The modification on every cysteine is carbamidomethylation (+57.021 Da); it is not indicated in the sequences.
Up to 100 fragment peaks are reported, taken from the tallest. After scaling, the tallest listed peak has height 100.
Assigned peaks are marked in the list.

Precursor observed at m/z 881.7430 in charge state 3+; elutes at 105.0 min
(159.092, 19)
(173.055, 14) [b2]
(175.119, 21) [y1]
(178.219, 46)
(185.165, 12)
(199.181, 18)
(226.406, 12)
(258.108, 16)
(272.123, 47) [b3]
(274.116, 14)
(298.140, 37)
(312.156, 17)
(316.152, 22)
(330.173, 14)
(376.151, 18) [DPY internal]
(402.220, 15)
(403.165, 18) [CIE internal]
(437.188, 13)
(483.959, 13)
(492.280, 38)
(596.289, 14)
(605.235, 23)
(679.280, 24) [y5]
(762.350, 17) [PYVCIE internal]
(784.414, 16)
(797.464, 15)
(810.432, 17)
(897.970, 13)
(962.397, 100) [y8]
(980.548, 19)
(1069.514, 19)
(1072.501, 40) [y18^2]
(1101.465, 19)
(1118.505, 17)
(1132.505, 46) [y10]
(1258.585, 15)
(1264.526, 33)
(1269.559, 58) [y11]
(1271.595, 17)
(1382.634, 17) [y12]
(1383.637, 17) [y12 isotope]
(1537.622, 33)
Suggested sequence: GDVIDPYVCIEIHGIPADCSEQR (90%)
Modifications: only the fixed ones; Chemical formula: C112H175N31O39S2; Monoisotopic mass: 2642.2105 Da; Matched intensity: 43%; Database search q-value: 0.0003; Species: Homo sapiens; Precursor neutral mass: 2642.207 Da; Order not fixed by the main ion series: G1-D2, I4-D5, P6-E11, G14-I15, P16-D18, C19-Q22

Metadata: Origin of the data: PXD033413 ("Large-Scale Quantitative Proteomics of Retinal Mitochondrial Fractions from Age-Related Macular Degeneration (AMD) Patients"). The sample was taken from Homo sapiens. Recorded for this sample: material: retinal pigment epithelium, organelle-enriched fraction; clinical group: early AMD (Minnesota Grading System stage 2). Protease used: trypsin. Spectra from Orbitrap Fusion Lumos.